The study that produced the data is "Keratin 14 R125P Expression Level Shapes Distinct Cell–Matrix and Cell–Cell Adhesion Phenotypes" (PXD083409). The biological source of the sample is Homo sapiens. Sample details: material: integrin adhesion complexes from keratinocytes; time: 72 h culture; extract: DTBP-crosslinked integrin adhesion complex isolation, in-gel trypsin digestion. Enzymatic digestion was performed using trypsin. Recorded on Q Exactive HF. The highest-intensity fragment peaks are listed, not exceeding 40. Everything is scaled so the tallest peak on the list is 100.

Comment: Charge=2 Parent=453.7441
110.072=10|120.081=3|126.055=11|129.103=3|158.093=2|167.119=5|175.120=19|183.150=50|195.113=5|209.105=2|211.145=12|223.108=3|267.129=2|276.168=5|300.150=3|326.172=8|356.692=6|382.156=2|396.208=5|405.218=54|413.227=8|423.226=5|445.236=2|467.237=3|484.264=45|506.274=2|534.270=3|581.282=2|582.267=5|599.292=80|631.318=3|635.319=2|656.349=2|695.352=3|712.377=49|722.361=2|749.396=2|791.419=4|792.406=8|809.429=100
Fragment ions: y1 +R = 175.120, y2 +T = 276.168, y3 +H = 413.227, y4 +A = 484.264, y5 +D = 599.292, y5 2+ = 300.150, y6 +I = 712.377, y6 2+ = 356.692, y7 +P = 809.429, y7 2+ = 405.218, b2 +PP = 195.113, b4 +ID = 423.226, b6 +AH = 631.318, y1-NH3 = 158.093, y4-NH3 = 467.237, y5-H2O = 581.282, y5-NH3 = 582.267, y6-NH3 = 695.352, y7-H2O = 791.419, y7-NH3 = 792.406, a2 = 167.119, parent-NH3 2+ = 445.236, int PI-CO = 183.150, int AH = 209.105, int PI = 211.145, int PID = 326.172, int PIDAH = 534.270, int PIDAHT = 635.319, imm H = 110.072
Likeliest peptide: PPIDAHTR (prob. 0.99)
Mods: none; Calculated mass: 905.4719 Da; Matched intensity: 93%; Bond coverage: 7 of 7; Protein match: Transforming growth factor-beta-induced protein ig-h3 (TGFBI, Q15582); Position in protein: 425-432; Taxon: Homo sapiens; Termini: one end was not made by the enzyme